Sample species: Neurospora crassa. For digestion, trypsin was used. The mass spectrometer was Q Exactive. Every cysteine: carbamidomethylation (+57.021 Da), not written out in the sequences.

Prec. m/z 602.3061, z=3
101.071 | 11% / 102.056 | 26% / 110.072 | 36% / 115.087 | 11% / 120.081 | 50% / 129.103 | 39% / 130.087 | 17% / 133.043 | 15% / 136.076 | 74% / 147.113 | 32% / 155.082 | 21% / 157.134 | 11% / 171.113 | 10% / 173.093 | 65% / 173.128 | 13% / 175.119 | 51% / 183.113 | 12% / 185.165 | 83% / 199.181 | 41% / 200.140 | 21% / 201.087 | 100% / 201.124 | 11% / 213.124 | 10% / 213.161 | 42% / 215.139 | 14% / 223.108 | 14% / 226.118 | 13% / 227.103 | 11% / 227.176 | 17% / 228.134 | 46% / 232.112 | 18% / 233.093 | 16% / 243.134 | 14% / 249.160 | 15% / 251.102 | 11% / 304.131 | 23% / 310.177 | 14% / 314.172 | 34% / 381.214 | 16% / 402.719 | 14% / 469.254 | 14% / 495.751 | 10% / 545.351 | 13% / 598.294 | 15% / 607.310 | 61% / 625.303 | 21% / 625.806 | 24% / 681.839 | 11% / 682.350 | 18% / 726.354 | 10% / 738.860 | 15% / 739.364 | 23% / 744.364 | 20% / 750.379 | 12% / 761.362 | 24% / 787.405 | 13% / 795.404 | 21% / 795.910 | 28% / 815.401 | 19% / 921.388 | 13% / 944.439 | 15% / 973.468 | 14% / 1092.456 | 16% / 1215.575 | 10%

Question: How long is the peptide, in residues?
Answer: Residues: 16.

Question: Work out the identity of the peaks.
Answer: imm(E) = 102.056 | imm(H) = 110.072 | y1-H2O = 129.103 | y1-NH3 = 130.087 | imm(Y) = 136.076 | y1 = 147.113 | a2 = 173.093 | b2 = 201.087 | y2 = 310.177 | b3 = 314.172 | y3 = 381.214 | y5 = 607.310 | y6-H2O = 726.354 | b14-H2O++ = 739.364 | y6 = 744.364 | y7 = 815.401 | y8 = 944.439

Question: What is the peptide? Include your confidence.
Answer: AELIYSALEAHPEAYK (confident, 99%)